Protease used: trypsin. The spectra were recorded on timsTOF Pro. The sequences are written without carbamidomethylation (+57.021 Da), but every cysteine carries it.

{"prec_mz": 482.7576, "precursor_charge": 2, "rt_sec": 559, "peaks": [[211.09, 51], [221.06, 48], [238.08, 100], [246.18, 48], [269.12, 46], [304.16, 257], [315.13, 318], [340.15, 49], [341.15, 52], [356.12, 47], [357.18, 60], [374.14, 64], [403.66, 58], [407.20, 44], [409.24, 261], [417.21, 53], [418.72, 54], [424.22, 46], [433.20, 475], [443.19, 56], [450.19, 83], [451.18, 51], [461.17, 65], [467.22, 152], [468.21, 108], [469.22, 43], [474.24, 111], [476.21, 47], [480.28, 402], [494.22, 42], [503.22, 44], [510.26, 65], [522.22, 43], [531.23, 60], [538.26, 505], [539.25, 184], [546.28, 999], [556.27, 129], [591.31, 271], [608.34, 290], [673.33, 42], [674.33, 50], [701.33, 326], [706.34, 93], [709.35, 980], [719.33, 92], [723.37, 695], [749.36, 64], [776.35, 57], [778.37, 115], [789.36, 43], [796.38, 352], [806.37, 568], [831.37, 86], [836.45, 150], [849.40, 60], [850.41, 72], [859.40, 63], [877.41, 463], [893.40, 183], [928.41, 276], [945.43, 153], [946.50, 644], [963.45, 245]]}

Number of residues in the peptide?
The peptide has 8 residues.

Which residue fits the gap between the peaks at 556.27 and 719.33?
The spacing comes out at 163.06. That corresponds to tyrosine (Y), residue mass 163.06.

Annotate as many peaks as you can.
246.18: y2 +VK, 409.24: y3 +Y, 480.28: y4 +A, 608.34: y5 +Q, 723.37: y6 +D, 836.45: y7 +I, 418.72: y7^2+, 357.18: b3 +QID, 556.27: b5 +QA, 719.33: b6 +Y, 591.31: y5-NH3, 706.34: y6-NH3, 340.15: b3-NH3, 467.22: b4-H2O, 468.21: b4-NH3, 538.26: b5-H2O, 539.25: b5-NH3, 701.33: b6-H2O, 474.24: prec-NH3^2+, 315.13: internal DQA

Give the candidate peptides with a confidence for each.
QIDQAYVK - confident, 99%

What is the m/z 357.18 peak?
The ion at m/z 357.18 is b3, corresponding to the first 3 residues (QID), charge 1+.

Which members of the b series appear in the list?
b3, b5 and b6.

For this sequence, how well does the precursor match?
Error -2.0 ppm vs. calculated m/z 482.7585.

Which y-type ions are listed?
y2, y3, y4, y5, y6 and y7.